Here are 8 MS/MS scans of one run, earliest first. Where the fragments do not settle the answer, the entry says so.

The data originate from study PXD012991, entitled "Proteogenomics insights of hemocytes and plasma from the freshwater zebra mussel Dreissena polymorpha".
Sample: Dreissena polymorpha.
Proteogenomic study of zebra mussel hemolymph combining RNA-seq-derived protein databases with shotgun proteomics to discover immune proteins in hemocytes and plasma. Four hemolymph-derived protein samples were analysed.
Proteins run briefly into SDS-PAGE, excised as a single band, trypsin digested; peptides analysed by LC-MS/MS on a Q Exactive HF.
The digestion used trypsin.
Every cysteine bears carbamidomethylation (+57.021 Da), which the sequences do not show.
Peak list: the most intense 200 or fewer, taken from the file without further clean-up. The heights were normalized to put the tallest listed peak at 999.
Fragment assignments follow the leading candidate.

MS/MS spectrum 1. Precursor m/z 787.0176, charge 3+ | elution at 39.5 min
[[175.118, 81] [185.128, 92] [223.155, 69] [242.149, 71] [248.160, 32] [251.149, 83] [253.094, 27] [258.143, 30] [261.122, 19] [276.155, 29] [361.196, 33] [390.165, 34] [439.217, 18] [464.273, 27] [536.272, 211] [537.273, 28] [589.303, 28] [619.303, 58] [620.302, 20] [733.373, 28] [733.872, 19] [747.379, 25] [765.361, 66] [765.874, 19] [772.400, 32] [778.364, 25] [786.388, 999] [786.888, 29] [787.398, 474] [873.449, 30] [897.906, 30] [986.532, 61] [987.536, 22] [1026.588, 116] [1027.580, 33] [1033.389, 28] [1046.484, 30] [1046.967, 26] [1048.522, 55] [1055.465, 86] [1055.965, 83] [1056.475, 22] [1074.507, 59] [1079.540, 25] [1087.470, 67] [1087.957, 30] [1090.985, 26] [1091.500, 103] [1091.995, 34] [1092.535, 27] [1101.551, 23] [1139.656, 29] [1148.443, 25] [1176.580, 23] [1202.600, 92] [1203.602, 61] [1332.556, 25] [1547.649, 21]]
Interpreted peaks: 276.155 [y2]; 439.217 [y3]; 536.272 [y4]; 1087.470 [y17²⁺]; 185.128 [b2]; 242.149 [b3]; 1332.556 [b11]; 1547.649 [b13]; 258.143 [y2-H2O]; 1055.465 [y17-CH4SO²⁺]; 390.165 [internal PYE]; 537.273 [y4+i]; 1055.965 [y17-CH4SO²⁺+i]; 1056.475 [y17-CH4SO²⁺+2i]
ID: LAGEEWREMDDSQKM(+15.99)PYEK as its M+1 isotope
Match probability: 80%
Next best: LAGEEWREM(+15.99)DDSQKMPYEK as its M+1 isotope, 5%
Localization is not certain.
Precursor neutral mass: 2358.031 Da (M+1 peak)

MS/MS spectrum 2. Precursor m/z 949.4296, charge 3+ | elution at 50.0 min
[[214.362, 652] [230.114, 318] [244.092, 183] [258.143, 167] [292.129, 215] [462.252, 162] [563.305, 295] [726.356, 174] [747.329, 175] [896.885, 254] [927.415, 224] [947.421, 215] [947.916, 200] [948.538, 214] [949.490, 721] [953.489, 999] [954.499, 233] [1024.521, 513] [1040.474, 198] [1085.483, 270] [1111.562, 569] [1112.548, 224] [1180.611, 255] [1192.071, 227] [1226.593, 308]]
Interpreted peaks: 462.252 [y4]; 563.305 [y5]; 726.356 [y6]; 953.489 [y9]; 1024.521 [y10]; 1111.562 [y11]; 1226.593 [y12]; 230.114 [b2]; 1085.483 [b10]; 258.143 [y2-H2O]; 747.329 [b7-NH3]; 244.092 [internal QD]; 292.129 [internal YQ]; 954.499 [y9+i]
ID: TQAGKDYSYAYQDQDSAGGLYTSVEK as its M+1 isotope
Match probability: 70%
Next best: TQAGKDYSYAYQ(+0.98)DQDSAGGLYTSVEK, 10%; TQAGKDYSYAYQDQ(+0.98)DSAGGLYTSVEK, 5%
The extra dalton could be deamidation or an isotope peak.
Precursor neutral mass: 2845.267 Da (M+1 peak)

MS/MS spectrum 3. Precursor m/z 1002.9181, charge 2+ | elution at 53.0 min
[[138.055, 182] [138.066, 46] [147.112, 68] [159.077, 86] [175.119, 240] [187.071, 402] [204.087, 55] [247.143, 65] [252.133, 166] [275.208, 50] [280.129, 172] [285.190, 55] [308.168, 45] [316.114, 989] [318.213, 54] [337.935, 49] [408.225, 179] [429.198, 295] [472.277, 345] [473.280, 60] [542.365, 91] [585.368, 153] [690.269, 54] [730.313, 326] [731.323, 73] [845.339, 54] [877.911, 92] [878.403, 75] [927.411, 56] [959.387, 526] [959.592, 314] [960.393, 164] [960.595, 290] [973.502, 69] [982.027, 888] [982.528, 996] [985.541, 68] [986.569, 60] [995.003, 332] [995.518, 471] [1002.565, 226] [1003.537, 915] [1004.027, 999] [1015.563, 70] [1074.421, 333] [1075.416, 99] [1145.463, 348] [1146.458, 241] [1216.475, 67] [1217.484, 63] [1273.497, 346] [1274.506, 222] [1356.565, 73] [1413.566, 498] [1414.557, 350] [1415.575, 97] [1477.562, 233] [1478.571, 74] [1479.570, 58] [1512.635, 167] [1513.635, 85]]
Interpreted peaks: 175.119 [y1]; 730.313 [y6]; 845.339 [y7]; 959.387 [y9]; 1074.421 [y10]; 1145.463 [y11]; 1216.475 [y12]; 1273.497 [y13]; 1477.562 [y15]; 187.071 [b2]; 316.114 [b3]; 429.198 [b4]; 1413.566 [y15-CH4SO]; 1512.635 [y16-CH4SO]; 159.077 [a2]; 731.323 [y6+i]; 960.393 [y9+i]; 1075.416 [y10+i]; 1146.458 [y11+i]; 1217.484 [y12+i]; 1274.506 [y13+i]; 1478.571 [y15+i]; 1479.570 [y15+2i]; 1513.635 [y16-CH4SO+i]
ID: DAEIVGM(+15.99)GAADGGDTM(+31.99)FGSR
Match probability: 85%
Next best: none
Modifications: oxidation on M7 and dioxidation on M16
Monoisotopic mass: 2003.8201 Da
Share of listed intensity explained: 42%
Precursor neutral mass: 2003.822 Da

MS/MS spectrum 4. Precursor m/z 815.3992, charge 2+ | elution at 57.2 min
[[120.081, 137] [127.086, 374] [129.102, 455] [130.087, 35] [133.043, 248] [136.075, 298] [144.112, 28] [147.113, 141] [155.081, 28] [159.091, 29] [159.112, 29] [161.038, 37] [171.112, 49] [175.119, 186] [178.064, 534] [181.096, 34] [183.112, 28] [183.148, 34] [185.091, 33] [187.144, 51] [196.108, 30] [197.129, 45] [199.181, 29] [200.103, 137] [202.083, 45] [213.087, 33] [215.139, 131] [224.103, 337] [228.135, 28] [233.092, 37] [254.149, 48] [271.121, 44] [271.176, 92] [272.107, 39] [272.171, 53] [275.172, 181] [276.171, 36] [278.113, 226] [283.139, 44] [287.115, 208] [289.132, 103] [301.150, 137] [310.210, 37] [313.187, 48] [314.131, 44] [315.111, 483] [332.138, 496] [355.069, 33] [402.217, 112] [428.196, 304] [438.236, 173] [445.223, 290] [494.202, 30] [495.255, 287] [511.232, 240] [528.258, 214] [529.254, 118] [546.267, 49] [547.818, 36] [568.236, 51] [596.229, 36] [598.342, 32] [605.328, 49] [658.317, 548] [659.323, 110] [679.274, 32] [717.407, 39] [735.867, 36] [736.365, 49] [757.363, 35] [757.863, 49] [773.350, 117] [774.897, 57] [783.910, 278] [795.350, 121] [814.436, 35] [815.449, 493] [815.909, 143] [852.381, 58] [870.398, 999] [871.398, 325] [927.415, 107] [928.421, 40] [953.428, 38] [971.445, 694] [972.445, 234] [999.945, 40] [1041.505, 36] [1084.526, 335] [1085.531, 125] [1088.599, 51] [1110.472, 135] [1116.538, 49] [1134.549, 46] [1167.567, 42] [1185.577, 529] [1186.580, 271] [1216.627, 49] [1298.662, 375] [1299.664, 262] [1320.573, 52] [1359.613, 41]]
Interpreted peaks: 147.113 [y1]; 275.172 [y3]; 438.236 [y4]; 495.255 [y5]; 658.317 [y6]; 773.350 [y7]; 870.398 [y8]; 971.445 [y9]; 1084.526 [y10]; 1185.577 [y11]; 1298.662 [y12]; 332.138 [b2]; 445.223 [b3]; 546.267 [b4]; 129.102 [y1-H2O]; 130.087 [y1-NH3]; 852.381 [y8-H2O]; 953.428 [y9-H2O]; 1167.567 [y11-H2O]; 314.131 [b2-H2O]; 315.111 [b2-NH3]; 428.196 [b3-NH3]; 528.258 [b4-H2O]; 133.043 [a1]; 185.091 [internal PD-CO]; 187.144 [internal LT-CO]; 197.129 [internal LT-H2O]; 213.087 [internal PD]; 215.139 [internal LT]; 278.113 [internal GYG]; 136.075 [immonium Y]; 659.323 [y6+i]; 871.398 [y8+i]; 972.445 [y9+i]; 1085.531 [y10+i]; 1186.580 [y11+i]; 1299.664 [y12+i]
ID: CK(+43.01)LTITPDYGYGAK
Match probability: 90%
Next best: none
Modifications: carbamylation on K2
Monoisotopic mass: 1628.7868 Da
Share of listed intensity explained: 61%
Precursor neutral mass: 1628.784 Da

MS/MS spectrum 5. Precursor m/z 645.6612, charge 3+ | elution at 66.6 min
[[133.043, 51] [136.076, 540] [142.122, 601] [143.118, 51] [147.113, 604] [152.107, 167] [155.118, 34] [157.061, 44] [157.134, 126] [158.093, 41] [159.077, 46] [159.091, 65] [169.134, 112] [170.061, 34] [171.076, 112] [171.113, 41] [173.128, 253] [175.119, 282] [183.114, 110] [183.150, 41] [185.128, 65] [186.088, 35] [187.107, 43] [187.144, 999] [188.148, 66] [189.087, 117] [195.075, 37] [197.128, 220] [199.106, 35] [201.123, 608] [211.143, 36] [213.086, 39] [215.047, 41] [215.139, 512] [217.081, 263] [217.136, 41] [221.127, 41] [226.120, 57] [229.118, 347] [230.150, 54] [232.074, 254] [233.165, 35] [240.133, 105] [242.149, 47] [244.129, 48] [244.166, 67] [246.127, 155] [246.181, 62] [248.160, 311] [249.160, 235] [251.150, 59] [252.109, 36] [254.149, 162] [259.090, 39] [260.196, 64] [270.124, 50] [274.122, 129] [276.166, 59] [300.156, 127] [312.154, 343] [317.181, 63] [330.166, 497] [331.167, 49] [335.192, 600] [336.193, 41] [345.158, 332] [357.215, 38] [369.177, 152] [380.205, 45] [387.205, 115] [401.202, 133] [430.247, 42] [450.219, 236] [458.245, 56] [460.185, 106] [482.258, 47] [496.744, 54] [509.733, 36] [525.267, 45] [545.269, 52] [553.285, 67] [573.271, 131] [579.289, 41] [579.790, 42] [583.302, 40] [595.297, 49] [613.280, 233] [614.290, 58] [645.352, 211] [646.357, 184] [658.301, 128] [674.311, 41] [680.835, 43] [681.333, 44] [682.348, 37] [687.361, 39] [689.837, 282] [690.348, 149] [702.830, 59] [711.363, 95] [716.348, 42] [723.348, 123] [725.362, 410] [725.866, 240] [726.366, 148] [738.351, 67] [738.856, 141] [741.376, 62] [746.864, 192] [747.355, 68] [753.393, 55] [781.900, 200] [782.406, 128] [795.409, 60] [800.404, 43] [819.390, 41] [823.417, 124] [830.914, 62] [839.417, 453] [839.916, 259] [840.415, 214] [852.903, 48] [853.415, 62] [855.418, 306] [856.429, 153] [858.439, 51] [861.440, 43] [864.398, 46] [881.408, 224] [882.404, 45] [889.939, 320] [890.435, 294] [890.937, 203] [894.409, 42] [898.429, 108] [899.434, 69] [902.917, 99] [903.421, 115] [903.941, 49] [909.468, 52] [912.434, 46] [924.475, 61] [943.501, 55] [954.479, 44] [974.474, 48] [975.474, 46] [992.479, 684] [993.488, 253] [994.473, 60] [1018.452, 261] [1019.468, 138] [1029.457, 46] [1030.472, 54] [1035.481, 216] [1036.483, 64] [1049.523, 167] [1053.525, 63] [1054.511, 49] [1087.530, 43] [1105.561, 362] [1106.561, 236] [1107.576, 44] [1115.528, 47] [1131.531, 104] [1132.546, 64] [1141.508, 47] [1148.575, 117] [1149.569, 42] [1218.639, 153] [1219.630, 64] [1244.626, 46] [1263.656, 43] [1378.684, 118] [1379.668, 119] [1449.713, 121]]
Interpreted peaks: nothing assigned
ID: none found
Precursor neutral mass: 1933.962 Da

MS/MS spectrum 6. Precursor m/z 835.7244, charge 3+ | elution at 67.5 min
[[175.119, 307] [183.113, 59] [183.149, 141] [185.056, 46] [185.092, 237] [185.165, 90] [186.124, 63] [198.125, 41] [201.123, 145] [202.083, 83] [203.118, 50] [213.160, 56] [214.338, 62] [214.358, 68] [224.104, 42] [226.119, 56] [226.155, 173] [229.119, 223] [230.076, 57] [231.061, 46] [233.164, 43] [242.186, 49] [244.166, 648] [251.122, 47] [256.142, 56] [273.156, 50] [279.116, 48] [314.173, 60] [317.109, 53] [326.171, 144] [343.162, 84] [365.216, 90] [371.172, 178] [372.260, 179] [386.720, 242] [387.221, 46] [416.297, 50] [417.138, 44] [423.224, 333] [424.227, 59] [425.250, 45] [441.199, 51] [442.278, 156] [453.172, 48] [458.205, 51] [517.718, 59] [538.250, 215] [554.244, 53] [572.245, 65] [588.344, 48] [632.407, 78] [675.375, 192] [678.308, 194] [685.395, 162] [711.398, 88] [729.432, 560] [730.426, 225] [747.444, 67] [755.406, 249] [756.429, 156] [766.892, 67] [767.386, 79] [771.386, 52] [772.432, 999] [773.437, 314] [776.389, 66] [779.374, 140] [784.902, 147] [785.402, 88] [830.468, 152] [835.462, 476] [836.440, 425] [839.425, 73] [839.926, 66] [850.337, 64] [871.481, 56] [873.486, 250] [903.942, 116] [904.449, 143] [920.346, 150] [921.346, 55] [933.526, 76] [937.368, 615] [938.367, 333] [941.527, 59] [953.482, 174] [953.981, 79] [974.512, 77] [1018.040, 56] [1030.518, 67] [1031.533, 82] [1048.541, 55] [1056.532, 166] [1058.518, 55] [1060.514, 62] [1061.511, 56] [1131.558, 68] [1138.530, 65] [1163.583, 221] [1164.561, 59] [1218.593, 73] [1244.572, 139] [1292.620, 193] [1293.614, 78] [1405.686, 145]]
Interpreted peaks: 175.119 [y1]; 588.344 [y4]; 675.375 [y5]; 772.432 [y6]; 386.720 [y6²⁺]; 873.486 [y7]; 974.512 [y8]; 1031.533 [y9]; 784.902 [y14²⁺]; 185.092 [b2]; 371.172 [b3]; 458.205 [b4]; 572.245 [b5]; 937.368 [b8]; 1244.572 [b11]; 442.278 [y3-NH3]; 755.406 [y6-NH3]; 776.389 [y14-NH3²⁺]; 554.244 [b5-H2O]; 920.346 [b8-NH3]; 326.171 [internal PLD]; 423.224 [internal DPPL]; 441.199 [internal PLDD]; 538.250 [internal PPLDD]; 387.221 [y6²⁺+i]; 424.227 [internal DPPL+i]; 773.437 [y6+i]; 785.402 [y14²⁺+i]; 921.346 [b8-NH3+i]; 938.367 [b8+i]
ID: SPWSNSYDPPLDDGTTPSEK(+43.01)LR
Match probability: 90%
Next best: none
Modifications: carbamylation on K20
Monoisotopic mass: 2504.1456 Da
Share of listed intensity explained: 41%
Precursor neutral mass: 2504.151 Da

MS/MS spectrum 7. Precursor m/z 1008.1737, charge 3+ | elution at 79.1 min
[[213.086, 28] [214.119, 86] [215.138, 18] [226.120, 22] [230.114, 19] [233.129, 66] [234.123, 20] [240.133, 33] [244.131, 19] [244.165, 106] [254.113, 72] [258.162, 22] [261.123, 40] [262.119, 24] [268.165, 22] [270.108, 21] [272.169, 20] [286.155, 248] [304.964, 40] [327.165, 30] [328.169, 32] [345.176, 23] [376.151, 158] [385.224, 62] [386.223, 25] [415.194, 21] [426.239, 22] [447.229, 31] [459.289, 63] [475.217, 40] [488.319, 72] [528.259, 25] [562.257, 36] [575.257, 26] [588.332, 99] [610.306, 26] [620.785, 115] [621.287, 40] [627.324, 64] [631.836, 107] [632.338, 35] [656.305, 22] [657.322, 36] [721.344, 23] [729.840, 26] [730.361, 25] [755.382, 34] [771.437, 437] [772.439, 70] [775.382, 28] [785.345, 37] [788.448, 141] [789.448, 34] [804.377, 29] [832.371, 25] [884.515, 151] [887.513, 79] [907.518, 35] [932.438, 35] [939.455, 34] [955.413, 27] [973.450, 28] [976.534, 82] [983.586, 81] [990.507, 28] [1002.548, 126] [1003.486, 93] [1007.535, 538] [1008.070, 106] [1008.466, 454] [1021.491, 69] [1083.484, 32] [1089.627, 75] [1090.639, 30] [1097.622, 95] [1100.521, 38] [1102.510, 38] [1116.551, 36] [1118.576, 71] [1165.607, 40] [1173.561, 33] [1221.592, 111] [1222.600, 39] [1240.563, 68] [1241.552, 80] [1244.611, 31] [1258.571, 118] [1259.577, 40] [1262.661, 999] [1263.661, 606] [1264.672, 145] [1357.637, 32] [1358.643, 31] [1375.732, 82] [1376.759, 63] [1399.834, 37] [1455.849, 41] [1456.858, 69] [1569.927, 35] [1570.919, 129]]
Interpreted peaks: 459.289 [y4]; 588.332 [y5]; 788.448 [y7]; 887.513 [y8]; 1002.548 [y9]; 1165.607 [y10]; 1262.661 [y11]; 631.836 [y11²⁺]; 1375.732 [y12]; 286.155 [b2]; 385.224 [b3]; 627.324 [b5]; 755.382 [b6]; 1258.571 [b11]; 1357.637 [b12]; 610.306 [b5-NH3]; 1083.484 [b9-NH3]; 1240.563 [b11-H2O]; 1241.552 [b11-NH3]; 258.162 [a2]; 214.119 [internal VN]; 215.138 [internal TL]; 233.129 [internal PY-CO]; 261.123 [internal PY]; 345.176 [internal GVTS]; 376.151 [internal PYD]; 475.217 [internal PYDV]; 528.259 [internal WVNQ]; 386.223 [b3+i]; 632.338 [y11²⁺+i]; 789.448 [y7+i]; 1259.577 [b11+i]; 1263.661 [y11+i]; 1264.672 [y11+2i]; 1358.643 [b12+i]
ID: VWVNQQESETGVTSTLPYDVSIEQALK as its M+1 isotope
Match probability: 99%
Next best: none
Modifications: none
Monoisotopic mass: 3020.4979 Da
Share of listed intensity explained: 47%
Precursor neutral mass: 3021.499 Da (M+1 peak)

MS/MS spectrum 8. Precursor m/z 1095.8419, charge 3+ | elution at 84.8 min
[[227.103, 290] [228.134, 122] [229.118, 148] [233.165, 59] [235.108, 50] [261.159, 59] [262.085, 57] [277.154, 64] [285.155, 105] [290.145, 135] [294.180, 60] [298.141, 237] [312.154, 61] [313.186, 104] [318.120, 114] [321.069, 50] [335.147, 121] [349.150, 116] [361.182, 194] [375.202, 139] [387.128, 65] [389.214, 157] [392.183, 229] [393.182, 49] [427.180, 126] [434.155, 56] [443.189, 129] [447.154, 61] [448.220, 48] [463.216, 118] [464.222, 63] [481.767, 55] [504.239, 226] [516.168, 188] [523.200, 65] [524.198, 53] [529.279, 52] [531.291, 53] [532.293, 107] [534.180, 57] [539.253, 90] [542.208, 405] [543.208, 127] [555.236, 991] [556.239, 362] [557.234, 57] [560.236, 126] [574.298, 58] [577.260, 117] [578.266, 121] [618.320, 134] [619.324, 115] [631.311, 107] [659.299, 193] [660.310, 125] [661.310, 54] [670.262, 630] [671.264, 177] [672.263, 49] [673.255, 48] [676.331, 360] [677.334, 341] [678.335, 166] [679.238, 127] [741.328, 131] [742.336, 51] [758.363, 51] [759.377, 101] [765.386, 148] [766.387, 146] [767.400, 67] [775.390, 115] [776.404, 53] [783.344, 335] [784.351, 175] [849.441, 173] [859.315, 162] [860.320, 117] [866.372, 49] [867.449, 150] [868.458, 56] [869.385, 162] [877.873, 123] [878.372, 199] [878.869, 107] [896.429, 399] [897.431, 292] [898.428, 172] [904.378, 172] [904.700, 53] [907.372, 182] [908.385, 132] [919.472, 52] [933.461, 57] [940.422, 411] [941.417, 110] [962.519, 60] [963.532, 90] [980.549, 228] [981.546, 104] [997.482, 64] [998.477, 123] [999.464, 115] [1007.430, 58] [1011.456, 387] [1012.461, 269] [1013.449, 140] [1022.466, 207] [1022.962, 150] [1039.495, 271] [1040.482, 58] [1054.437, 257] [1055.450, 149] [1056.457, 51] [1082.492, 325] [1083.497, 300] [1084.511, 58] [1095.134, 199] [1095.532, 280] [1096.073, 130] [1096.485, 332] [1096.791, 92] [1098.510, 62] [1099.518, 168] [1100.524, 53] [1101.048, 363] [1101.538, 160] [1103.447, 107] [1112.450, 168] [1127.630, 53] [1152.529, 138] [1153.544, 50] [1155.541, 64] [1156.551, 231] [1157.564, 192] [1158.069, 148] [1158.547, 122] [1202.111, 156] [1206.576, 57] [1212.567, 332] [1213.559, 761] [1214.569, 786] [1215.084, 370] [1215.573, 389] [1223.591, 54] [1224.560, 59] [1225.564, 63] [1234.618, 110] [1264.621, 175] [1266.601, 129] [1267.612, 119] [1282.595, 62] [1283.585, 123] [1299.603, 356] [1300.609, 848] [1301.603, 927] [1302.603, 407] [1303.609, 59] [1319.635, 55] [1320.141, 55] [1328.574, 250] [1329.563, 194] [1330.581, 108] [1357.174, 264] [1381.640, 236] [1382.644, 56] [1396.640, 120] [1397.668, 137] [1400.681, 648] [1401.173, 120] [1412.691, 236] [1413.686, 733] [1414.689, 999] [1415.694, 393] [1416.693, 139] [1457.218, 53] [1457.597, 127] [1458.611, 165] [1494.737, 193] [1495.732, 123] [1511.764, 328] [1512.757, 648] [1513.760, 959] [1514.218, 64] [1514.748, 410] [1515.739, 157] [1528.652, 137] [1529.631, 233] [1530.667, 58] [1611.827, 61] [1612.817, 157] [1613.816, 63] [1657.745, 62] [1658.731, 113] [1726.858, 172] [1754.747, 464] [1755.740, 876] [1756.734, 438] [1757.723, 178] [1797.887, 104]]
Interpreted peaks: 335.147 [y2]; 555.236 [y4]; 670.262 [y5]; 783.344 [y6]; 392.183 [y6²⁺]; 896.429 [y7]; 1011.456 [y8]; 1082.492 [y9]; 1328.574 [y11]; 1457.597 [y12]; 1528.652 [y13]; 1754.747 [y15]; 877.873 [y15²⁺]; 313.186 [b4]; 867.449 [b9]; 980.549 [b10]; 318.120 [y2-NH3]; 539.253 [b6-NH3]; 849.441 [b9-H2O]; 962.519 [b10-H2O]; 963.532 [b10-NH3]; 1223.591 [b12-H2O]; 1397.668 [b14-H2O]; 1511.764 [b15-NH3]; 298.141 [internal PEA]; 427.180 [internal PEAE]; 447.154 [internal AEDM]; 542.208 [internal PEAED]; 673.255 [internal PEAEDM]; 543.208 [internal PEAED+i]; 556.239 [y4+i]; 671.264 [y5+i]; 672.263 [y5+2i]; 784.351 [y6+i]; 868.458 [b9+i]; 878.372 [y15²⁺+i]; 878.869 [y15²⁺+2i]; 897.431 [y7+i]; 898.428 [y7+2i]; 981.546 [b10+i]; 1012.461 [y8+i]; 1083.497 [y9+i]; 1458.611 [y12+i]; 1512.757 [b15-NH3+i]; 1513.760 [b15-NH3+2i]; 1755.740 [y15+i]; 1756.734 [y15+2i]; 1757.723 [y15+3i]
ID: IAGANEPLTITCSSLPEAEDMADLIDGYCR as its M+3 isotope
Match probability: 90%
Next best: none
Modifications: only the fixed ones
Monoisotopic mass: 3281.4890 Da
Share of listed intensity explained: 33%
Precursor neutral mass: 3284.504 Da (M+3 peak)